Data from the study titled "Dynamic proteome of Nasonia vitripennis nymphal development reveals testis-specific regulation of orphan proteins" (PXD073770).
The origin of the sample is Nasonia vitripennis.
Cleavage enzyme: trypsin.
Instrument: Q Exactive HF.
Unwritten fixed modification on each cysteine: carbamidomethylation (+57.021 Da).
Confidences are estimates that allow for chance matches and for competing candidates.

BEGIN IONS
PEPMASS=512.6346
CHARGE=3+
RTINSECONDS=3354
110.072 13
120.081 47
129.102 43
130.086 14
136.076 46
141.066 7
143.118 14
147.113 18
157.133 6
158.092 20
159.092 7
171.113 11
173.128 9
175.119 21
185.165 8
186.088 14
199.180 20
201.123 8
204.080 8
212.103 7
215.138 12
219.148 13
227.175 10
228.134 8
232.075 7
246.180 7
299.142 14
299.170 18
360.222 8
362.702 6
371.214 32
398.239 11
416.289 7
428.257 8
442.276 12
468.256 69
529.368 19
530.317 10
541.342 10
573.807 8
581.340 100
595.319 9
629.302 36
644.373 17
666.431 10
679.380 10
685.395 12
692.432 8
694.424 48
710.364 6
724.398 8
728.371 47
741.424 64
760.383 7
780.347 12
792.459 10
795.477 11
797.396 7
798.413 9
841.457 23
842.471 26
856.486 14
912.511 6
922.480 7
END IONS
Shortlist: {"RVPDIITPNGLNVK": 0.99}
PTMs: none
Molecular formula: C68H118N20O20
Precursor mass error: -0.8 ppm
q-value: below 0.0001
Stretches of unproven order: R1-D4, N9-L11
Annotated peaks: {"120.081": "b2-NH3 2+", "129.102": "y1-H2O", "130.086": "y1-NH3", "143.118": "internal GL-CO", "147.113": "y1", "171.113": "internal GL", "199.180": "internal II-CO", "212.103": "internal PN", "215.138": "internal IT", "227.175": "internal II", "228.134": "internal LN", "246.180": "y2", "360.222": "y3", "362.702": "y7-NH3 2+", "371.214": "y7 2+", "398.239": "b7 2+", "468.256": "b4", "581.340": "b5", "595.319": "internal PNGLNV", "644.373": "y6", "666.431": "a6", "694.424": "b6", "724.398": "y7-NH3", "741.424": "y7", "795.477": "b7", "842.471": "y8"}